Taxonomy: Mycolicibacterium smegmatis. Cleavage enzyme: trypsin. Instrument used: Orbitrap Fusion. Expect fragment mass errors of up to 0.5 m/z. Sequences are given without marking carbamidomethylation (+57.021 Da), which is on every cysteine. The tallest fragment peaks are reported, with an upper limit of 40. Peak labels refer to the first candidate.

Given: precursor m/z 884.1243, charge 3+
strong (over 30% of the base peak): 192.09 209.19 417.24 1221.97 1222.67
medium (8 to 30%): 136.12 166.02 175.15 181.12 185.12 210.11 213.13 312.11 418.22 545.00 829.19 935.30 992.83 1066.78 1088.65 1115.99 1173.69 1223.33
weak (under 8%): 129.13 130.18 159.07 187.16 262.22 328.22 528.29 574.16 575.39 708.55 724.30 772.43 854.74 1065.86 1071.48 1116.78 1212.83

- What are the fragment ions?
  175.15 y1, 181.12 a2, 209.19 b2, 417.24 y4, 418.22 y4 13C, 545.00 y10 2+, 708.55 y13 2+, 724.30 b13 2+, 772.43 y14 2+, 829.19 y15 2+, 935.30 y17 2+, 992.83 y18 2+, 1071.48 y10-NH3, 1088.65 y10, 1115.99 y20 2+, 1212.83 y22-H2O 2+, 1221.97 y22 2+

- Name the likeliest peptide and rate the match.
  AHPDVFDVLLQVLDEGRLTDGQGR (99%)

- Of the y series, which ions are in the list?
  y1, y4, y10, y13, y14, y15, y17, y18, y20 and y22.

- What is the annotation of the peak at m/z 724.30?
  The ion b13 2+ gives the peak at m/z 724.30; it corresponds to the first 13 residues (AHPDVFDVLLQVL), charge 2+.

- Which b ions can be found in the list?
  b2 and b13.

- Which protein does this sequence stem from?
  Chaperone protein ClpB (clpB, I7G296), residues 684 to 707.